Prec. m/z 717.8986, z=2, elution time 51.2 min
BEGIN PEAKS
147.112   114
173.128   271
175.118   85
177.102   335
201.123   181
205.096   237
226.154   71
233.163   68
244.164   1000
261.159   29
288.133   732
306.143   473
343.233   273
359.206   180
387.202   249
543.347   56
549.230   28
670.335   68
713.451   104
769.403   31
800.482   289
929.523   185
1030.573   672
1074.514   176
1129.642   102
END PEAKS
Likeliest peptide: GFTVTESGITVVPK
Confidence in the match: near certain, 99%
Also possible: none
Mods: none
Elemental formula: C65H107N15O21
Calculated monoisotopic mass: 1433.7766 Da
Error: +4.2 ppm
Explained intensity: 89%
Backbone bonds with an ion: 10 of 13
Fragment ions: 244.164 [y2] | 288.133 [b3-H2O] | 1030.573 [y10] | 306.143 [b3] | 177.102 [a2] | 800.482 [y8] | 343.233 [y3] | 173.128 [int(TV-CO)] | 387.202 [b4-H2O] | 205.096 [b2] | 929.523 [y9] | 201.123 [int(TV)] | 147.112 [y1] | 713.451 [y7] | 1129.642 [y11] | 226.154 [y2-H2O] | 543.347 [y5]

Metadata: Proteins were proteolysed with trypsin. These spectra were measured on Q Exactive.